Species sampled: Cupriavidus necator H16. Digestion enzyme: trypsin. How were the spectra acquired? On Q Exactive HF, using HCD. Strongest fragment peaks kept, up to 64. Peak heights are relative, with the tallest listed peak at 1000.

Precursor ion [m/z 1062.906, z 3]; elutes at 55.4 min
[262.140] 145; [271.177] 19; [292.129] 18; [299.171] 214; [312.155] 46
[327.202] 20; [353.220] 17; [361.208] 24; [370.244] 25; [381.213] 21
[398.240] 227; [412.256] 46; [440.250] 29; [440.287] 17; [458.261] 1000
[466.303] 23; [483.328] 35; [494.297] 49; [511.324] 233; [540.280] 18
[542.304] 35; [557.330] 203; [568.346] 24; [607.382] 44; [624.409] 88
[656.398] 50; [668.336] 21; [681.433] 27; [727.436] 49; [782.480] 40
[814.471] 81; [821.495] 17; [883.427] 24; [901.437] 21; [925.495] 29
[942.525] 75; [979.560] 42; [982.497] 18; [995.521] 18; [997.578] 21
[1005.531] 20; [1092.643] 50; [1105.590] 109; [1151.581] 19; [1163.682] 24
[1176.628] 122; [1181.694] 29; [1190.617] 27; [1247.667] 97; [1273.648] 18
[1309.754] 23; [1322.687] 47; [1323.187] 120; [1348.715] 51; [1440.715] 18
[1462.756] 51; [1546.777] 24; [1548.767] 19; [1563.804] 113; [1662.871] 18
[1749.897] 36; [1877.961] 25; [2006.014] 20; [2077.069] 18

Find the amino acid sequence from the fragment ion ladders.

Neutral mass 3185.696 Da (precursor m/z 1062.906, 3+).

y ladder (C-terminus first), start = water + proton (19.018):
y2 262.140: +243.122 = a gap, perhaps D + K, or R + S
y3 361.208: +99.068 = V
y4 458.261: +97.053 = P
y5 557.330: +99.069 = V
y6 656.398: +99.068 = V
y7 727.436: +71.038 = A
y8 814.471: +87.035 = S
y9 942.525: +128.054 = Q
y10 1105.590: +163.065 = Y
y11 1176.628: +71.038 = A
y12 1247.667: +71.039 = A
y13 1348.715: +101.048 = T
y14 1462.756: +114.041 = N
y15 1563.804: +101.048 = T
y16 1662.871: +99.067 = V
y17 1749.897: +87.026 = S
y ion 1877.961: +128.064 = a gap, perhaps Q, or A + G
y ion 2006.014: +128.053 = a gap, perhaps Q, or A + G
y ion 2077.069: +71.055 = A
From the final y ion to the whole peptide (MH+): 1109.63 = a gap, left open

b ions, from the N-terminus, starting at a proton (1.007):
b ion 299.171: +298.164 = a gap, left open
b ion 398.240: +99.069 = V
b ion 511.324: +113.084 = L/I
b ion 624.409: +113.085 = L/I
b ion 681.433: +57.024 = G
b ion 782.480: +101.047 = T
b ion 997.578: +215.098 = a gap, perhaps N + T, or Q + S
b ion 1181.694: +184.116 = a gap, perhaps A + L/I
b ion 1309.754: +128.060 = a gap, perhaps Q, or A + G

b 997.578 plus y 2077.069 differs from the neutral mass plus two protons by 113.06 = L/I

These steps get as far as [gap 298.164]VLLGT[gap 215.098]LA[gap 128.060][gap 128.064]SVTNTAAYQSAVVPV[gap 243.122], leaving the gaps open. Mass does not tell L from I, so L stands for either.

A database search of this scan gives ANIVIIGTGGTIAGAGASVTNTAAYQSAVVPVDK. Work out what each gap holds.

ANI weighs 298.164, for the gap of 298.164.
GGT weighs 215.091, for the gap of 215.098.
GA weighs 128.059, for the gap of 128.060.
GA weighs 128.059, for the gap of 128.064.
DK weighs 243.122, for the gap of 243.122.
Calculated mass 3185.693 Da; observed 3185.696 Da.

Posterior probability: 99%
Fragment matches:
262.140  y(2)+
361.208  y(3)+
458.261  y(4)+
557.330  y(5)+
656.398  y(6)+
727.436  y(7)+
814.471  y(8)+
942.525  y(9)+
1105.590  y(10)+
1176.628  y(11)+
1247.667  y(12)+
1348.715  y(13)+
1462.756  y(14)+
1563.804  y(15)+
1662.871  y(16)+
1749.897  y(17)+
1877.961  y(19)+
2006.014  y(21)+
2077.069  y(22)+
299.171  b(3)+
398.240  b(4)+
511.324  b(5)+
624.409  b(6)+
681.433  b(7)+
782.480  b(8)+
997.578  b(11)+
1181.694  b(13)+
1309.754  b(15)+
440.250  y(4)-H2O+
925.495  y(9)-NH3+
1546.777  y(15)-NH3+
1273.648  y(28)-NH3++
381.213  b(4)-NH3+
494.297  b(5)-NH3+
607.382  b(6)-NH3+
821.495  b(9)-H2O+
979.560  b(11)-H2O+
1092.643  b(12)-H2O+
1163.682  b(13)-H2O+
271.177  a(3)+
370.244  a(4)+
483.328  a(5)+
292.129  int YQ
312.155  int PVD
327.202  int NIV
440.287  int NIVI